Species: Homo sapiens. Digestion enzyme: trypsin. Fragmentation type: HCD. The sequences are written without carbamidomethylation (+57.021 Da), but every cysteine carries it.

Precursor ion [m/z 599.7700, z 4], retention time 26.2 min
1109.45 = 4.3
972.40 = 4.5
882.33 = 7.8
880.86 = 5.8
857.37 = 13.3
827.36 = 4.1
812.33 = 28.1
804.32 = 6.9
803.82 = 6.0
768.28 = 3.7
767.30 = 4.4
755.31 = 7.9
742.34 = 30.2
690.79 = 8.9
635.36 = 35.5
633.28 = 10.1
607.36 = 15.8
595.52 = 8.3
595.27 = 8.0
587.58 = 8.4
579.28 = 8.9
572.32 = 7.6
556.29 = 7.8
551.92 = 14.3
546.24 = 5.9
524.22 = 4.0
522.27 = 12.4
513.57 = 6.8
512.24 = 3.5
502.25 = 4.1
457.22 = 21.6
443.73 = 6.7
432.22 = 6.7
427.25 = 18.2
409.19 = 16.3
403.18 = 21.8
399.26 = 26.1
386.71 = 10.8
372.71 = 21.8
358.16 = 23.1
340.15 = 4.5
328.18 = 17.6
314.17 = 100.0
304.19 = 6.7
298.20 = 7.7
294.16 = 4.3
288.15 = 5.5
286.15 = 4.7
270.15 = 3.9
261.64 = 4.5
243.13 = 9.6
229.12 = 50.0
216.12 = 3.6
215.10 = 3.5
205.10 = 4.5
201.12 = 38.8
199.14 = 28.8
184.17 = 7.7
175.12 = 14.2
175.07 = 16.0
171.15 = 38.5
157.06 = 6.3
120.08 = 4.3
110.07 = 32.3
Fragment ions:
H immonium: 110.07
F immonium: 120.08
y1: 175.12
b3++: 205.10
b4++: 261.64
y2-H2O: 286.15
b2: 294.16
b6++: 386.71
b3: 409.19
y3: 432.22
b7++: 443.73
b12+++: 513.57
b4: 522.27
internal-DRHD: 524.22
b13+++: 551.92
y4: 579.28
y13+++: 587.58
precursor-NH3++++: 595.27
precursor-NH3++++ isotope: 595.52
a5: 607.36
y9++: 633.28
b5: 635.36
y10++: 690.79
y5: 742.34
y11++: 755.31
y12-NH3++: 803.82
y12-NH3++ isotope: 804.32
y12++: 812.33
b13++: 827.36
y6: 857.37
y13++: 880.86
y7: 972.40
y8: 1109.45
Peptide call: HRDLLHNEDRHDDYFQER selected as M+1 (90%)
Modified residues: none
Formula: C101H147N35O34
Intensity explained: 41%
Bond coverage: 15 of 17
Observed mass: 2395.051 Da (M+1 peak)
Stretches of unproven order: H1-R2, Q16-E17